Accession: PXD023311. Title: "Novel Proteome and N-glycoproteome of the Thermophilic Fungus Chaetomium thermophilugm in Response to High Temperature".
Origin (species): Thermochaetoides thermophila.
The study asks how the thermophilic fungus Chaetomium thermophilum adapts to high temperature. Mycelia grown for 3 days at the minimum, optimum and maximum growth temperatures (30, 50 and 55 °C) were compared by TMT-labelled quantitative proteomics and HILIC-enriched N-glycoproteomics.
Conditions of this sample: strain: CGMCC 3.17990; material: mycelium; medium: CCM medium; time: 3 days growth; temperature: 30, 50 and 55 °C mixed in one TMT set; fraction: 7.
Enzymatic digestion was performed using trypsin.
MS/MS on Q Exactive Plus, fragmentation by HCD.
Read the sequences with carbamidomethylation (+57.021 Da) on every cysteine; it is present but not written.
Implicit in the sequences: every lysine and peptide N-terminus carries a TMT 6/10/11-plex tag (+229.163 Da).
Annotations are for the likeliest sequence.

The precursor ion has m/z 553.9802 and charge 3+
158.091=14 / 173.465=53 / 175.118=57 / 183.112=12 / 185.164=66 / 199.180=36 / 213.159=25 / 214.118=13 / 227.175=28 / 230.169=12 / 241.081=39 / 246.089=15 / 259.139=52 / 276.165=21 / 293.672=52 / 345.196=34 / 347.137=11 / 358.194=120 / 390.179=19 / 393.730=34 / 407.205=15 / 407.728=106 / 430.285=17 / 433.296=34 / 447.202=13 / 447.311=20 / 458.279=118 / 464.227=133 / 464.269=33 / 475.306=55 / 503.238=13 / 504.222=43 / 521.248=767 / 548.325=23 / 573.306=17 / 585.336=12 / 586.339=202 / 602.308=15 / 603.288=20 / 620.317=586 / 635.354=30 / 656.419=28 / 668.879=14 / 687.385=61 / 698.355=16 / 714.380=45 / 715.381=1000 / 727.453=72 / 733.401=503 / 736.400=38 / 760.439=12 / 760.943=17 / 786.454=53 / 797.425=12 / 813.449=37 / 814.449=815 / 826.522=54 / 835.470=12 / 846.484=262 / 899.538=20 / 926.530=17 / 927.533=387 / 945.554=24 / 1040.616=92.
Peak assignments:
m/z 175.118: y1 +R
m/z 276.165: y2 +T
m/z 407.205: y3 +M
m/z 464.227: y4 +G
m/z 521.248: y5 +G
m/z 620.317: y6 +V
m/z 733.401: y7 +L
m/z 846.484: y8 +I
m/z 945.554: y9 +V
m/z 345.196: b1 +D
m/z 458.279: b2 +I
m/z 586.339: b3 +Q
m/z 715.381: b4 +E
m/z 814.449: b5 +V
m/z 927.533: b6 +I
m/z 1040.616: b7 +L
m/z 158.091: y1-NH3
m/z 259.139: y2-NH3
m/z 390.179: y3-NH3
m/z 447.202: y4-NH3
m/z 503.238: y5-H2O
m/z 504.222: y5-NH3
m/z 602.308: y6-H2O
m/z 603.288: y6-NH3
m/z 698.355: b4-NH3
m/z 797.425: b5-NH3
m/z 430.285: a2
m/z 687.385: a4
m/z 786.454: a5
m/z 899.538: a6
m/z 185.164: internal-VI-CO
m/z 199.180: internal-IL-CO
m/z 213.159: internal-VI
m/z 214.118: internal-VGG
m/z 227.175: internal-IL
m/z 246.089: internal-GGM
m/z 347.137: internal-GGMT
m/z 230.169: intact tag
Call: DIQEVILVGGMTR (confident, 99%)
Modifications: only the fixed ones
Molecular formula: C69[13C]4H127N18[15N]O22S
Calculated monoisotopic mass: 1658.9228 Da
Bonds covered: 12 of 12
Protein: Iron-sulfur cluster biogenesis chaperone, mitochondrial (CTHT_0033740, G0S5V3)
Location: 367-379
Precursor neutral mass: 1658.919 Da
Order taken from the database: none